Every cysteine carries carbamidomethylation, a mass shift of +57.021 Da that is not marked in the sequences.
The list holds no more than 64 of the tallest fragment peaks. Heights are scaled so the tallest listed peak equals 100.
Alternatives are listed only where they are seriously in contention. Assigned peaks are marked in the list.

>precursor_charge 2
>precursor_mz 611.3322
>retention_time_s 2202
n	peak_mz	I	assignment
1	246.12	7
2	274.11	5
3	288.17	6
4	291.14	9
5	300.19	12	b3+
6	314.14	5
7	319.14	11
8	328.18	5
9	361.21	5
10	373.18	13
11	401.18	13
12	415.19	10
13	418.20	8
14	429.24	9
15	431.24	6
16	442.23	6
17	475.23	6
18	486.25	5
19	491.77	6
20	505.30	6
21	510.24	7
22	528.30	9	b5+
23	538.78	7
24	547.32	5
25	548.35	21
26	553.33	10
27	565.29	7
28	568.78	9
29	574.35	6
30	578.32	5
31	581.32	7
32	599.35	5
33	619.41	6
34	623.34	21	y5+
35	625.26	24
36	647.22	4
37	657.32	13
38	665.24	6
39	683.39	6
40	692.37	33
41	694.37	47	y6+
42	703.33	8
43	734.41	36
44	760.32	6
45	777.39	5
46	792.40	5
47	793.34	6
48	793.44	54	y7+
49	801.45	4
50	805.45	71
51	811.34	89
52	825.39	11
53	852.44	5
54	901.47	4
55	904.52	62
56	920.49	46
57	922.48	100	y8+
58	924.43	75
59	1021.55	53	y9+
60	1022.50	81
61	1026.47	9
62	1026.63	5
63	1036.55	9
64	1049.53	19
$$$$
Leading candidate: SLVEVASLFEK - 0.99
Elemental formula: C56H92N12O18
Monoisotopic mass: 1220.6653 Da
Protein's organism: Periconia digitata
Observed mass: 1220.650 Da
Order not shown by the fragments: S1-L2, S7-K11

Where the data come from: Sampled organism(s): Periconia digitata. Enzymatic digestion was performed using trypsin. Instrument = timsTOF Pro.